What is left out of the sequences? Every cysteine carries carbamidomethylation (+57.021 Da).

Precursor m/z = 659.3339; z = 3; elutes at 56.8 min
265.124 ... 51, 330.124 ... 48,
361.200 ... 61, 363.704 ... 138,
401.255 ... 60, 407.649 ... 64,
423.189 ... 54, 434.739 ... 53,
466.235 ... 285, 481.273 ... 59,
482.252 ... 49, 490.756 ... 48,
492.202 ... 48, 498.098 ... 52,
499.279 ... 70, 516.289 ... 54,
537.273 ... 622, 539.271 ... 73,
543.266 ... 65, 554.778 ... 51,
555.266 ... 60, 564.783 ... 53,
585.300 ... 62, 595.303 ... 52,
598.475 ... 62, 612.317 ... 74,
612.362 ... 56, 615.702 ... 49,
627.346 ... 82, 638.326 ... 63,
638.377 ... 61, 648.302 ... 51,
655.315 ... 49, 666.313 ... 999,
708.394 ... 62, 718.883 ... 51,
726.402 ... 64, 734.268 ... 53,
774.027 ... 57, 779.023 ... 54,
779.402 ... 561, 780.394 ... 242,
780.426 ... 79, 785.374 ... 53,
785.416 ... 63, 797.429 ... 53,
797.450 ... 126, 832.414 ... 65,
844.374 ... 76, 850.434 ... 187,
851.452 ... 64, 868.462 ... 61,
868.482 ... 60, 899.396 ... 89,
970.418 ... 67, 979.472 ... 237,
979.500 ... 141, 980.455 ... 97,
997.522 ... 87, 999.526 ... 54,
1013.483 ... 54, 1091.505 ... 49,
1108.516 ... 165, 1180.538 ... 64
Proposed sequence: IVATNLNAAEEALEAYQR [near certain]
Mods: none
Monoisotopic mass: 1975.0011 Da
Mass error: -10.7 ppm
Share of listed intensity explained: 61%
Bond coverage: 11 of 17
Ions assigned:
265.124 ... 51 = n/a, 330.124 ... 48 = internal AEE,
361.200 ... 61 = n/a, 363.704 ... 138 = n/a,
401.255 ... 60 = n/a, 407.649 ... 64 = n/a,
423.189 ... 54 = n/a, 434.739 ... 53 = n/a,
466.235 ... 285 = y3, 481.273 ... 59 = b5-H2O,
482.252 ... 49 = b5-NH3, 490.756 ... 48 = n/a,
492.202 ... 48 = internal EAYQ, 498.098 ... 52 = n/a,
499.279 ... 70 = b5, 516.289 ... 54 = n/a,
537.273 ... 622 = y4, 539.271 ... 73 = n/a,
543.266 ... 65 = n/a, 554.778 ... 51 = n/a,
555.266 ... 60 = n/a, 564.783 ... 53 = n/a,
585.300 ... 62 = n/a, 595.303 ... 52 = n/a,
598.475 ... 62 = n/a, 612.317 ... 74 = n/a,
612.362 ... 56 = b6, 615.702 ... 49 = n/a,
627.346 ... 82 = n/a, 638.326 ... 63 = n/a,
638.377 ... 61 = n/a, 648.302 ... 51 = y5-H2O,
655.315 ... 49 = n/a, 666.313 ... 999 = y5,
708.394 ... 62 = b7-H2O, 718.883 ... 51 = n/a,
726.402 ... 64 = b7, 734.268 ... 53 = n/a,
774.027 ... 57 = n/a, 779.023 ... 54 = n/a,
779.402 ... 561 = y6, 780.394 ... 242 = n/a,
780.426 ... 79 = b8-NH3, 785.374 ... 53 = n/a,
785.416 ... 63 = n/a, 797.429 ... 53 = n/a,
797.450 ... 126 = b8, 832.414 ... 65 = y7-H2O,
844.374 ... 76 = n/a, 850.434 ... 187 = y7,
851.452 ... 64 = b9-NH3, 868.462 ... 61 = n/a,
868.482 ... 60 = b9, 899.396 ... 89 = n/a,
970.418 ... 67 = n/a, 979.472 ... 237 = y8,
979.500 ... 141 = b10-H2O, 980.455 ... 97 = n/a,
997.522 ... 87 = b10, 999.526 ... 54 = n/a,
1013.483 ... 54 = n/a, 1091.505 ... 49 = y9-NH3,
1108.516 ... 165 = y9, 1180.538 ... 64 = n/a

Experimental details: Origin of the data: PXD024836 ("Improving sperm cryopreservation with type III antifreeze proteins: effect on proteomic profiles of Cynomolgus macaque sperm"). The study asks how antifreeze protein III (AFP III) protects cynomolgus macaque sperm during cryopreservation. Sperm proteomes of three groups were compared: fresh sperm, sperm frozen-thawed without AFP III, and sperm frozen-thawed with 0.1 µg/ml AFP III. The sample: organism: Macaca fascicularis; material: sperm. Proteolytic enzyme: trypsin. Data were collected on timsTOF Pro.